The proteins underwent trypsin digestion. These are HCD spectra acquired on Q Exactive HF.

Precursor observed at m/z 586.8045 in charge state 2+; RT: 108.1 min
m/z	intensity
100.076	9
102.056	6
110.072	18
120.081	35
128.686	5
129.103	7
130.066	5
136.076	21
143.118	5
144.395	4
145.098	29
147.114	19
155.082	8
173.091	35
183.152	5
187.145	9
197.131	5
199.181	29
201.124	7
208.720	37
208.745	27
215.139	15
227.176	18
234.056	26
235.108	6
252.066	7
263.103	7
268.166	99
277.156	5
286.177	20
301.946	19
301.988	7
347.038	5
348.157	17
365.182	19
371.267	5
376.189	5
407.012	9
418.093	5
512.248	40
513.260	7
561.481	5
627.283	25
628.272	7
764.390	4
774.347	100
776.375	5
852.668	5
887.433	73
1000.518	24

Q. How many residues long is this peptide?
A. Length: 9 residues.

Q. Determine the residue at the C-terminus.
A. K (lysine).

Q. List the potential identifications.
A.
- ATILFDFW[+31.9898]K, probability 0.90

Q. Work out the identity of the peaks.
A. 120.081 immonium F, 129.103 y1-H2O, 145.098 a2, 147.114 y1, 155.082 b2-H2O, 173.091 b2, 187.145 internal-TI-CO, 197.131 internal-TI-H2O, 199.181 internal-IL-CO, 215.139 internal-TI, 227.176 internal-IL, 235.108 internal-FD-CO, 263.103 internal-FD, 268.166 b3-H2O, 286.177 b3, 348.157 y2-NH3, 365.182 y2, 376.189 internal-LFD, 512.248 y3, 627.283 y4, 774.347 y5, 887.433 y6, 1000.518 y7

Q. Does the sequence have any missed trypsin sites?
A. None.

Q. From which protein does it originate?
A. Copper transporter 5 (COPT5, Q93VM8), residues 12 to 20.